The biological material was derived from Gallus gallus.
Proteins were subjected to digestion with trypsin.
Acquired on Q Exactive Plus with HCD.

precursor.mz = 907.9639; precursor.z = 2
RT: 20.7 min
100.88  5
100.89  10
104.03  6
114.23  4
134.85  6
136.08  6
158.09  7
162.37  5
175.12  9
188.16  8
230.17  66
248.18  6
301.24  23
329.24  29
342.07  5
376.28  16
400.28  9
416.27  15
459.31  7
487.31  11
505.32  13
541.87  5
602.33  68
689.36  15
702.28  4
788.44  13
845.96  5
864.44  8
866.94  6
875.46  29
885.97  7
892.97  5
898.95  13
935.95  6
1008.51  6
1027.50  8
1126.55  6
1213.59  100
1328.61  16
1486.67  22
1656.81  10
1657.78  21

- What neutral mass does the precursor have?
  Result 1813.913 Da; calc: (m/z − 1.00728) × 2.

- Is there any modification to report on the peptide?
  Yes, report a TMT 6/10/11-plex tag on the N-terminus and deamidation on N4.

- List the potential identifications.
  #1 (tmt)-VSAN(deam)SVYGFTGAQAGR (prob. 0.99)

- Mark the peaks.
  136.08 = imm Y, 158.09 = y1-NH3, 175.12 = y1, 230.17 = whole tag, 301.24 = a1, 329.24 = b1, 416.27 = b2, 459.31 = a3, 487.31 = b3, 602.33 = b4, 689.36 = b5, 788.44 = b6, 864.44 = y9, 898.95 = parent-H2O²⁺, 1008.51 = b8, 1027.50 = y10, 1126.55 = y11, 1213.59 = y12, 1328.61 = y13, 1486.67 = y15

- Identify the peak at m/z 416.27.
  That peak, m/z 416.27, is b2: the first 2 residues (VS), charge 1+.

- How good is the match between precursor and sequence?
  Referenced to the computed m/z of 907.9654, the error is -1.6 ppm.

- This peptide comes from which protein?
  DNA polymerase (POLD1, A0A8V0X331), residues 285 to 300.

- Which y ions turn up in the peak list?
  y1, y9, y10, y11, y12, y13 and y15.